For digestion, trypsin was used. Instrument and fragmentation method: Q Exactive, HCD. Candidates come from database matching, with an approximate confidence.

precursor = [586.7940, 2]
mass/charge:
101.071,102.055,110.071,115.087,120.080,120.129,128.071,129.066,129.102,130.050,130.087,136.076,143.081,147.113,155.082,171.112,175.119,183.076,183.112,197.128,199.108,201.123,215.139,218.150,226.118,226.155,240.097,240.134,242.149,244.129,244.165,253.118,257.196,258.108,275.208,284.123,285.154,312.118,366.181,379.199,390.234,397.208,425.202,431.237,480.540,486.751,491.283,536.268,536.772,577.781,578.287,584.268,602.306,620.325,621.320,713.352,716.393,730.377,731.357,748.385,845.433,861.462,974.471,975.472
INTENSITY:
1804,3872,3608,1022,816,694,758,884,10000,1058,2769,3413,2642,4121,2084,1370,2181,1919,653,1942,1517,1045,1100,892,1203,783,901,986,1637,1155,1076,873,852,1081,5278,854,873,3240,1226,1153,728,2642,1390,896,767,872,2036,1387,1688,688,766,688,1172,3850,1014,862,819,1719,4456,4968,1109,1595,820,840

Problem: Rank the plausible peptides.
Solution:
1. (-17.03)-QAEIQETDKK | confident, 99%

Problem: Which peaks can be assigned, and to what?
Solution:
  101.071 imm Q
  102.055 imm E
  129.102 y1-H2O
  130.087 y1-NH3
  147.113 y1
  155.082 a2
  183.076 b2
  240.097 int. QE-H2O
  242.149 int. IQ
  244.129 int. DK
  257.196 y2-H2O
  258.108 int. QE
  275.208 y2
  284.123 a3
  312.118 b3
  366.181 y6-NH3^2+
  390.234 y3
  397.208 a4
  425.202 b4
  431.237 y7^2+
  486.751 y8-H2O^2+
  491.283 y4
  620.325 y5
  730.377 y6-H2O
  731.357 y6-NH3
  748.385 y6
  861.462 y7

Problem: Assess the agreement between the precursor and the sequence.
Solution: The calculated m/z comes out at 586.7933, for an error of +1.2 ppm.